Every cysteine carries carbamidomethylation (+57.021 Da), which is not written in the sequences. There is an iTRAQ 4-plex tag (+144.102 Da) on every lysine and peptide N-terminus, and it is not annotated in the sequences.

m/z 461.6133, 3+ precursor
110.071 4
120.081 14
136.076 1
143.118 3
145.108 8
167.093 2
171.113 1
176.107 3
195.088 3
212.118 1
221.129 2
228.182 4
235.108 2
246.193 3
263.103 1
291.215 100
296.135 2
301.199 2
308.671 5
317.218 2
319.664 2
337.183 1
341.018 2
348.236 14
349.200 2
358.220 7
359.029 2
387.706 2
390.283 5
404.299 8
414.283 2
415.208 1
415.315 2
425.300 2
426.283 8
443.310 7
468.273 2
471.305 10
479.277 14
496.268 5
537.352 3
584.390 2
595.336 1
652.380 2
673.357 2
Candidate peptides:
1) VNILFDFVK (99%)
Modified residues: only the fixed ones
Elemental formula: C62[13C]6H107N13[15N]2O15
Calculated monoisotopic mass: 1381.8213 Da
Mass error: -2.3 ppm
Intensity explained: 59%
Cleavages seen: 7 of 8
Protein: Eukaryotic translation initiation factor 5 (Eif5, P59325)
Residues: 238-246
Species: Mus musculus
Observed mass: 1381.818 Da
Peaks accounted for:
291.22 → y1
120.08 → imm(F)
471.31 → b3
145.11 → cleaved tag
443.31 → a3
358.22 → b2
390.28 → y2
537.35 → y3
584.39 → b4
235.11 → int. FD-CO
652.38 → y4
263.10 → int. FD

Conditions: organism=Mus musculus. Experimental condition: material: sperm; itraq mix: Cmtm4 knockout and wild type. The enzyme used for digestion was trypsin. The data come from Q Exactive.